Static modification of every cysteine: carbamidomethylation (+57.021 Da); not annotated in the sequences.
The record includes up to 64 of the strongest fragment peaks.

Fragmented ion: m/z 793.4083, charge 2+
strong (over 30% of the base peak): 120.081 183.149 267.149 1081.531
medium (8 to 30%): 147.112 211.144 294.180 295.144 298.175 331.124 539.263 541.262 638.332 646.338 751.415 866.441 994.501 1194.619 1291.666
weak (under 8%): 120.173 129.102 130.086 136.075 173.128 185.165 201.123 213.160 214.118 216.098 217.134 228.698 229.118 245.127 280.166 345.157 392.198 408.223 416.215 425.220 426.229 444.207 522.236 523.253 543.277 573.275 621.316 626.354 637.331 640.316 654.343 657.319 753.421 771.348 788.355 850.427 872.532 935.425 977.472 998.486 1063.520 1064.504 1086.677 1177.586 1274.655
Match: FFPISQDIVNMFK (firm)
Modifications: none
Chemical formula: C76H112N16O19S
Intensity explained: 90%
Neutral mass: 1584.802 Da
Fragment ions:
147.112 → y1+
294.180 → y2+
425.220 → y3+
539.263 → y4+
638.332 → y5+
751.415 → y6+
866.441 → y7+
994.501 → y8+
1081.531 → y9+
1194.619 → y10+
1291.666 → y11+
646.338 → y11++
295.144 → b2+
392.198 → b3+
129.102 → y1-H2O+
130.086 → y1-NH3+
522.236 → y4-NH3+
977.472 → y8-NH3+
1063.520 → y9-H2O+
1064.504 → y9-NH3+
1177.586 → y10-NH3+
637.331 → y11-H2O++
267.149 → a2+
173.128 → internal IS-CO
183.149 → internal PI-CO
185.165 → internal IV-CO
201.123 → internal IS
211.144 → internal PI
213.160 → internal IV
214.118 → internal VN
216.098 → internal SQ
217.134 → internal FP-CO
229.118 → internal DI
245.127 → internal FP
280.166 → internal PIS-H2O
298.175 → internal PIS
331.124 → internal SQD
345.157 → internal VNM
444.207 → internal ISQD
541.262 → internal PISQD
654.343 → internal PISQDI
120.081 → imm(F)

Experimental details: Proteins were proteolysed with trypsin. For these measurements the instrument was Q Exactive HF and fragmentation was done by HCD.